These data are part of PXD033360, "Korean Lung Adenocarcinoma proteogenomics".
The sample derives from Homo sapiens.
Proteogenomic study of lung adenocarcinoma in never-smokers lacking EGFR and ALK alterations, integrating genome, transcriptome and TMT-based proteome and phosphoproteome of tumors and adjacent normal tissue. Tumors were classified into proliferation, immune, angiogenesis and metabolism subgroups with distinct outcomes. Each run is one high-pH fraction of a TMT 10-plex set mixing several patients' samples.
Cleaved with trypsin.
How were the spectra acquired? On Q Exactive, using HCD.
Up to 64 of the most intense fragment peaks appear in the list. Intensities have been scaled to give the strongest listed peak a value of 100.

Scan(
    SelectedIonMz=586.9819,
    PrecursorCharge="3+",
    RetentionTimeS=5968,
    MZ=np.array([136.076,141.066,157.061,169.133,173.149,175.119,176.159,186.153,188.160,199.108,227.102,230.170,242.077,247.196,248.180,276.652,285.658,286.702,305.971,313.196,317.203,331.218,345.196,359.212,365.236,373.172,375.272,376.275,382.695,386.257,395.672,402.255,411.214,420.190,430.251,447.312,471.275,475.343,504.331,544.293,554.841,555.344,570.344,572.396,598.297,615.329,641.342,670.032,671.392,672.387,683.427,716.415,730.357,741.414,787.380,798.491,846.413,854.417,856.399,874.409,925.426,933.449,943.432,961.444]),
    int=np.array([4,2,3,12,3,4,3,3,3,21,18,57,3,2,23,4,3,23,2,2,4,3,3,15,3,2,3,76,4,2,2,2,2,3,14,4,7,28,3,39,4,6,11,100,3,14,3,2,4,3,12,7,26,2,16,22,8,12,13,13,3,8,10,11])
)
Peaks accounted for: 376.275 y1 +K(+229.16) | 475.343 y2 +V | 572.396 y3 +P | 286.702 y3(2+) | 798.491 y5 +PE | 359.212 b1 +(+229.16)-E | 430.251 b2 +A | 544.293 b3 +N | 615.329 b4 +A | 730.357 b5 +N(+0.98) | 787.380 b6 +G | 874.409 b7 +S | 961.444 b8 +S | 683.427 y4-H2O | 598.297 b4-NH3 | 856.399 b7-H2O | 943.432 b8-H2O | 331.218 a1 | 402.255 a2 | 846.413 a7 | 933.449 a8 | 199.108 internal PE-CO | 227.102 internal PE | 230.170 cleaved tag
Best match: (+229.16)-EANAN(+0.98)GSSPEPVK(+229.16)
How sure: confident, 99%
Chemical formula: C69[13C]8H125N17[15N]2O27
Theoretical neutral mass: 1757.9201 Da
Cleavages seen: 11 of 12
From protein: MAP7 domain-containing protein 1 (MAP7D1, Q3KQU3)
Protein positions: 735-747
Taxon: Homo sapiens